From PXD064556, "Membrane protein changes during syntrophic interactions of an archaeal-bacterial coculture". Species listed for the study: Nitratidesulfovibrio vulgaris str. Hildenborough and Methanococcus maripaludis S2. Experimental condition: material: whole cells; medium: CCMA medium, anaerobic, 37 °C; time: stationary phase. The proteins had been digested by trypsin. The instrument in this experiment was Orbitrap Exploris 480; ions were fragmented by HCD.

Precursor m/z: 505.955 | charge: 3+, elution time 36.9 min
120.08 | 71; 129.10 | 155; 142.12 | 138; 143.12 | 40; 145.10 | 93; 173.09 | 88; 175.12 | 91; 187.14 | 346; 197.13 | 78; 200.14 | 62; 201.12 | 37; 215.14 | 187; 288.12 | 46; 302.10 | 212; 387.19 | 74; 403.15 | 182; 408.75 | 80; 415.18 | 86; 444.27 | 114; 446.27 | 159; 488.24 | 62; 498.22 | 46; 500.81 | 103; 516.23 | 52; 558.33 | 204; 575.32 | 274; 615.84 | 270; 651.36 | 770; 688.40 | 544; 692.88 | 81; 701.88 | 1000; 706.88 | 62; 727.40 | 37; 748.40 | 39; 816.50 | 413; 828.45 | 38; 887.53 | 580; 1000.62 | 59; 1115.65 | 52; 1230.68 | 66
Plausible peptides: {"ITADDIAKLESALR": "very strong"}
Modified residues: none; Monoisotopic mass: 1514.8304 Da; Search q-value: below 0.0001; Organism: Nitratidesulfovibrio vulgaris; Observed mass: 1514.843 Da; Order not fixed by the main ion series: S11-L13
Interpreted peaks:
120.08 | 71 none; 129.10 | 155 none; 142.12 | 138 none; 143.12 | 40 none; 145.10 | 93 int TA-28; 173.09 | 88 int TA; 175.12 | 91 y1; 187.14 | 346 a2; 197.13 | 78 b2-18; 200.14 | 62 int AK; 201.12 | 37 none; 215.14 | 187 b2; 288.12 | 46 int TAD; 302.10 | 212 int ADD; 387.19 | 74 none; 403.15 | 182 int TADD; 408.75 | 80 y7(2+); 415.18 | 86 int ADDI; 444.27 | 114 y8(2+); 446.27 | 159 y4; 488.24 | 62 a5; 498.22 | 46 b5-18; 500.81 | 103 y9(2+); 516.23 | 52 b5; 558.33 | 204 y10(2+); 575.32 | 274 y5; 615.84 | 270 y11(2+); 651.36 | 770 y12(2+); 688.40 | 544 y6; 692.88 | 81 y13-18(2+); 701.88 | 1000 y13(2+); 706.88 | 62 none; 727.40 | 37 none; 748.40 | 39 none; 816.50 | 413 y7; 828.45 | 38 b8; 887.53 | 580 y8; 1000.62 | 59 y9; 1115.65 | 52 y10; 1230.68 | 66 y11